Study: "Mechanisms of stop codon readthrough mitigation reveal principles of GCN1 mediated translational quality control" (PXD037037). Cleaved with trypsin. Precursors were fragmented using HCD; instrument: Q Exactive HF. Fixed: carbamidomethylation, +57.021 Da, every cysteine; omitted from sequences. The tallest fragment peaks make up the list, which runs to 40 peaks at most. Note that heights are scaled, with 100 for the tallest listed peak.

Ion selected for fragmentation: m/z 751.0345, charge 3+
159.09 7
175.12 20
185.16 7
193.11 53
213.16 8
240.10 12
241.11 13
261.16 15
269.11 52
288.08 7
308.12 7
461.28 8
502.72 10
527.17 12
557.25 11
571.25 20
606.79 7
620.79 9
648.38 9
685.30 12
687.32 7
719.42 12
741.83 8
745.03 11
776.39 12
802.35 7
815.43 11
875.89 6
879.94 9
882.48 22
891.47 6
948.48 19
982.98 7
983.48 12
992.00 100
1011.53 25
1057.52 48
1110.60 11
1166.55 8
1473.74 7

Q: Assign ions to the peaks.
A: 175.12 -> y1 +R, 648.38 -> y5, 719.42 -> y6 +A, 882.48 -> y7 +Y, 1011.53 -> y8 +E, 1110.60 -> y9 +V, 1473.74 -> y12 +PEH, 815.43 -> y13++ +R, 879.94 -> y14++ +E, 948.48 -> y15++ +H, 992.00 -> y16++ +S, 1057.52 -> y17++ +M, 269.11 -> b2 +HM, 502.72 -> b8++, 571.25 -> b9++ +H, 620.79 -> b10++ +V, 685.30 -> b11++ +E, 802.35 -> b13++ +YA, 875.89 -> b14++ +F, 982.98 -> y16-H2O++, 983.48 -> y16-NH3++, 241.11 -> a2, 745.03 -> parent-H2O+++

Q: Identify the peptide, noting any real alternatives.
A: HMSHERPEHVEYAFLNVR (99%)

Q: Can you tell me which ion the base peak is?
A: m/z: 992.00 | Ion: y16++ | Description: the last 16 residues (SHERPEHVEYAFLNVR), charge 2+